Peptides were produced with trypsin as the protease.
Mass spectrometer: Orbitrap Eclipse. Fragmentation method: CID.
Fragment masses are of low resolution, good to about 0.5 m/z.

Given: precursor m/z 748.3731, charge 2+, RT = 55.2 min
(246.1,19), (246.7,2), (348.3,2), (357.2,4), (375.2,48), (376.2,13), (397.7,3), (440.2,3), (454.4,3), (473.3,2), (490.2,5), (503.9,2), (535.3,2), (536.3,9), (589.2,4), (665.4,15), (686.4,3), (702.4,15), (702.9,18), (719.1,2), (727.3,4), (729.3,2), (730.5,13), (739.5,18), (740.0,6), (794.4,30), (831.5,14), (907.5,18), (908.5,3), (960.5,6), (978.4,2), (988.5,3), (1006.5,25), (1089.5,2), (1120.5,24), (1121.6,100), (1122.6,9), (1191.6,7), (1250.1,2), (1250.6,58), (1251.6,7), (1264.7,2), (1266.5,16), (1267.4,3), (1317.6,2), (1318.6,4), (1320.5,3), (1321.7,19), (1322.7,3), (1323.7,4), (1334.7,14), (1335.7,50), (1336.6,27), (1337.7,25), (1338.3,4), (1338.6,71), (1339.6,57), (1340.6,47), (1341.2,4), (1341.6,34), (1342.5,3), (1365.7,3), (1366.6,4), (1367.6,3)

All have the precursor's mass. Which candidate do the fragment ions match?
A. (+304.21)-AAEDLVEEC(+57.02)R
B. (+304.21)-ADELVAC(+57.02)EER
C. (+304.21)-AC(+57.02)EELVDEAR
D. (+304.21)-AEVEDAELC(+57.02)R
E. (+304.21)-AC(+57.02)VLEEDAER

Answer: C, (+304.21)-AC(+57.02)EELVDEAR. b and y ions matched: 3 for A, 3 for B, 16 for C, 3 for D and 9 for E.

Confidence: 0.99
Matched peaks: 246.1: y2, 348.3: a1, 357.2: y3-H2O, 375.2: y3, 376.2: b1, 473.3: y4-NH3, 490.2: y4, 536.3: b2, 589.2: y5, 665.4: b3, 702.4: y6, 739.5: prec-H2O^2, 794.4: b4, 831.5: y7, 907.5: b5, 908.5: b5 iso1, 960.5: y8, 988.5: b6-H2O, 1006.5: b6, 1120.5: y9, 1121.6: b7, 1122.6: b7 iso1, 1250.6: b8, 1251.6: b8 iso1, 1321.7: b9, 1322.7: b9 iso1